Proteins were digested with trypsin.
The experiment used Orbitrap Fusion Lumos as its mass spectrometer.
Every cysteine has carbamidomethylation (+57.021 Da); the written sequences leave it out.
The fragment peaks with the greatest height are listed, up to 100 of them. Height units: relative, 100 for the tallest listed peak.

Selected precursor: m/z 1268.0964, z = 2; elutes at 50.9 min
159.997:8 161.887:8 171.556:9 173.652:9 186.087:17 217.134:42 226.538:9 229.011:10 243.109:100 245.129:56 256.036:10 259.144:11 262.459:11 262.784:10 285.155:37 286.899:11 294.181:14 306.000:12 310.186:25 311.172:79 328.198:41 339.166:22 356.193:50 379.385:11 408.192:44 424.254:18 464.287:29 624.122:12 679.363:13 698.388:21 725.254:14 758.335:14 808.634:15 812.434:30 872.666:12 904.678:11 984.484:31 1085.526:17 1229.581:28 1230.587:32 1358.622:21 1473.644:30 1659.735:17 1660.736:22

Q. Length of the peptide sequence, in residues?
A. The peptide has 23 residues.

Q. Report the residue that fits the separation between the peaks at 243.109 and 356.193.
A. The separation is 113.084, consistent with leucine or isoleucine (L/I) at residue mass 113.084.

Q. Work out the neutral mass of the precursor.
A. 2534.178 Da, obtained as 2 × (m/z − 1.00728).

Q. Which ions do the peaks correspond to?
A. {"y2": 294.181, "y4": 464.287, "y6": 698.388, "y7": 812.434, "y9": 984.484, "y10": 1085.526, "y12": 1229.581, "y13": 1358.622, "y14": 1473.644, "y15": 1659.735, "b2": 186.087, "b3": 243.109, "b4": 356.193, "b4-NH3": 339.166, "a4": 328.198, "internal-PF-CO": 217.134, "internal-PF": 245.129, "internal-NGL": 285.155, "internal-PFY": 408.192, "y12+i": 1230.587, "y15+i": 1660.736}

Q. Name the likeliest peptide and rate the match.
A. ANGLLPFYWDEGSTGDNSFGIFK, 99%